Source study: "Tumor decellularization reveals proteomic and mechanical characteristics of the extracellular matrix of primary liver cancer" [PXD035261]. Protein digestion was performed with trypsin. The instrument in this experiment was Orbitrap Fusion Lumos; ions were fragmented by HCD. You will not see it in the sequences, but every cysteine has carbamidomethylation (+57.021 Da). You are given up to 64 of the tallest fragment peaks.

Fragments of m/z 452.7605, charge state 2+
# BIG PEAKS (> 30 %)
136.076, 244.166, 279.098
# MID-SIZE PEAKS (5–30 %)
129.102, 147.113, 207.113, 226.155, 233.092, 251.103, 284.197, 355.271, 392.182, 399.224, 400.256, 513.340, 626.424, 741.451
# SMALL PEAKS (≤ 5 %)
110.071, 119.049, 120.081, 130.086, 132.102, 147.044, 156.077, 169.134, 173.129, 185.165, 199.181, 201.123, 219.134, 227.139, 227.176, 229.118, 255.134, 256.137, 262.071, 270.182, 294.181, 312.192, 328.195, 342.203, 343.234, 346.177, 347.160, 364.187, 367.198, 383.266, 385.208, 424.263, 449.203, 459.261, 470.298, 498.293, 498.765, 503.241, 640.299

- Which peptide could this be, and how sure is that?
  {"YDILGVPK": "almost certain"}

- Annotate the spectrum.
  147.113 -> y1 | 244.166 -> y2 | 343.234 -> y3 | 400.256 -> y4 | 513.340 -> y5 | 626.424 -> y6 | 741.451 -> y7 | 279.098 -> b2 | 392.182 -> b3 | 129.102 -> y1-18 | 130.086 -> y1-17 | 226.155 -> y2-18 | 227.139 -> y2-17 | 251.103 -> a2 | 364.187 -> a3 | 199.181 -> internal-IL-28 | 201.123 -> internal-DI-28 | 227.176 -> internal-IL | 229.118 -> internal-DI | 270.182 -> internal-LGV | 284.197 -> internal-ILG | 342.203 -> internal-DIL | 383.266 -> internal-ILGV | 399.224 -> internal-DILG | 136.076 -> imm Y

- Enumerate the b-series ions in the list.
  b2 and b3.